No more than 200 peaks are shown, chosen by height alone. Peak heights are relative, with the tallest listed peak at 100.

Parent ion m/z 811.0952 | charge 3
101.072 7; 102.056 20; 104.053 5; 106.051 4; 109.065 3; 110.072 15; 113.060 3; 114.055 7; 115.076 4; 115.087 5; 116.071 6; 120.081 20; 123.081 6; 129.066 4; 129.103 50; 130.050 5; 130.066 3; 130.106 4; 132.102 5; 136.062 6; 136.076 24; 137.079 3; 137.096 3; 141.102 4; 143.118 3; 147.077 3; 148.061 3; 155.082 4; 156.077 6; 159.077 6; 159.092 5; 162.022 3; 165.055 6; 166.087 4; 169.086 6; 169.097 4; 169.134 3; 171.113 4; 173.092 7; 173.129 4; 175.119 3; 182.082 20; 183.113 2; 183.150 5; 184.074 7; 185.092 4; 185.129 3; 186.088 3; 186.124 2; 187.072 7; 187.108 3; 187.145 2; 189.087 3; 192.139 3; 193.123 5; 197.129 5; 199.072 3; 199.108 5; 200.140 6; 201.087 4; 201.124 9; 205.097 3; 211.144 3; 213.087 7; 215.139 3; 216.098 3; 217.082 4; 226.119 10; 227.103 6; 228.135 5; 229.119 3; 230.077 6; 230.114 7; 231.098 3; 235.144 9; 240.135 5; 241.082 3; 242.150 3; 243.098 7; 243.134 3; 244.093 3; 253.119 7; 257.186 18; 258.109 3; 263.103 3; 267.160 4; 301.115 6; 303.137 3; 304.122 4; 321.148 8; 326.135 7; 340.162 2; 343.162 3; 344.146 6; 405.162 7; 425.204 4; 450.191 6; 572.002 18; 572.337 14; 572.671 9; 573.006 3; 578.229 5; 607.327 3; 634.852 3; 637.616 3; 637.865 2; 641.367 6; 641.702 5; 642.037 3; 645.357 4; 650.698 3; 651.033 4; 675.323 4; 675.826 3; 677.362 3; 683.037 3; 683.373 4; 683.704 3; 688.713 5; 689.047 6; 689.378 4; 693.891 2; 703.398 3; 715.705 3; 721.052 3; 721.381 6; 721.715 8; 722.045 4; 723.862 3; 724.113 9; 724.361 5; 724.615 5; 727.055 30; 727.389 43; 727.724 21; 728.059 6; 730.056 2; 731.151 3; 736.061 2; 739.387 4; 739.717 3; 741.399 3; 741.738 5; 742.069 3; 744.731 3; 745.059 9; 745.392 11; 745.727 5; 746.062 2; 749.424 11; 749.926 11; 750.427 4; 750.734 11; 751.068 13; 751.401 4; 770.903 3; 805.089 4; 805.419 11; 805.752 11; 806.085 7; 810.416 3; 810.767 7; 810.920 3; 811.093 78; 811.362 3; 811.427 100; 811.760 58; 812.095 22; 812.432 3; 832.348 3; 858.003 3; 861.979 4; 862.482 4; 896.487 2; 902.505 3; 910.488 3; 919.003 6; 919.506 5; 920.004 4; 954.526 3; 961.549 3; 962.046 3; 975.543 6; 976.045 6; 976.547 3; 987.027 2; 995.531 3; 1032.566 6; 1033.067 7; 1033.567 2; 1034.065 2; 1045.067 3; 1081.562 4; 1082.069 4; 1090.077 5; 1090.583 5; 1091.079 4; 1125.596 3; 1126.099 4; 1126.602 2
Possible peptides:
#1 [+42.0106]-AETVADTRRLITKPQNLNDAY (near certain, 99%)
Modified residues: acetylation on the N-terminus
Calculated monoisotopic mass: 2430.2503 Da
Precursor mass error: +5.5 ppm
Matched intensity: 38%
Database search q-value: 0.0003
Source protein: Sorting nexin-3 (Snx3, O70492)
Location: 2-22
Measured neutral mass: 2430.264 Da
Order taken from the database: V4-I11, T12-K13, P14-Q15
Matched peaks: [(811.427, "precursor(3+) 13C"), (811.093, "precursor(3+)"), (811.760, "precursor(3+) 13C2"), (136.076, "imm Y"), (812.095, "precursor(3+) 13C3"), (102.056, "imm E"), (182.082, "y1"), (805.752, "precursor-NH3(3+) 13C"), (749.424, "b13(2+)"), (749.926, "b13(2+) 13C"), (805.419, "precursor-NH3(3+)"), (806.085, "precursor-NH3(3+) 13C2"), (114.055, "b1"), (243.098, "b2"), (253.119, "y2"), (1033.067, "b18(2+) 13C"), (326.135, "b3-H2O"), (101.072, "imm Q"), (919.003, "b16(2+)"), (975.543, "b17(2+)"), (976.045, "b17(2+) 13C"), (1032.566, "b18(2+)"), (344.146, "b3"), (1090.583, "b19(2+) 13C"), (1090.077, "b19(2+)"), (919.506, "b16(2+) 13C"), (861.979, "b15(2+)"), (425.204, "b4-H2O"), (862.482, "b15(2+) 13C"), (1126.099, "b20(2+) 13C"), (750.427, "b13(2+) 13C2"), (805.089, "precursor-H2O(3+)"), (920.004, "b16(2+) 13C2"), (1081.562, "b19-NH3(2+)"), (1091.079, "b19(2+) 13C2"), (1082.069, "b19-NH3(2+) 13C"), (976.547, "b17(2+) 13C2"), (634.852, "b11(2+)"), (1125.596, "b20(2+)"), (910.488, "b16-NH3(2+)"), (137.079, "imm Y 13C"), (1126.602, "b20(2+) 13C2"), (1033.567, "b18(2+) 13C2"), (1034.065, "b18(2+) 13C3")]

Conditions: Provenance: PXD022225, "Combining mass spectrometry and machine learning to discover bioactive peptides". The origin of the sample is Mus musculus. The sample: material: brain; strain: C57BL/KS; genotype: Lepr db/+; health: lean control; time: age 15 weeks. A protease was not used on the sample before the peptides were measured. Fragment ions were generated by HCD.